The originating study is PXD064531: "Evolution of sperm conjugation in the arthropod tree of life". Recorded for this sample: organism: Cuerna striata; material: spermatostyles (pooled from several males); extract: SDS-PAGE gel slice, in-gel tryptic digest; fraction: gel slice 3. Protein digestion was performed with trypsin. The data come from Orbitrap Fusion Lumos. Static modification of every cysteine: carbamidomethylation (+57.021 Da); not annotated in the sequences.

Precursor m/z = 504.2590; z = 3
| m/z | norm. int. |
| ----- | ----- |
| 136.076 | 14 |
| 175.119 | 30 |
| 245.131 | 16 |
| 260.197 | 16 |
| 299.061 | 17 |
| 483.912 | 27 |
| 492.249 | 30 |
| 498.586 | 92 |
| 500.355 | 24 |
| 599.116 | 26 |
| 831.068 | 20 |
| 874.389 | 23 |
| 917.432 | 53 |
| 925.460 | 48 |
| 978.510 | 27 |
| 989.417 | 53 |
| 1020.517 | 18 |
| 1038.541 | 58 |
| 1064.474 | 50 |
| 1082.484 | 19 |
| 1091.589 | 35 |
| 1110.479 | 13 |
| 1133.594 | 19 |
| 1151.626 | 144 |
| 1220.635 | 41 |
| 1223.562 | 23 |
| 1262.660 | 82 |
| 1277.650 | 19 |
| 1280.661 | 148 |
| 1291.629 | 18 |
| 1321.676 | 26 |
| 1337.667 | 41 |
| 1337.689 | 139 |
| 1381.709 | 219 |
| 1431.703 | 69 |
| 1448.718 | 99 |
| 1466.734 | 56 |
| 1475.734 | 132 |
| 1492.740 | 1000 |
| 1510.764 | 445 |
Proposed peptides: none found
Observed mass: 1509.755 Da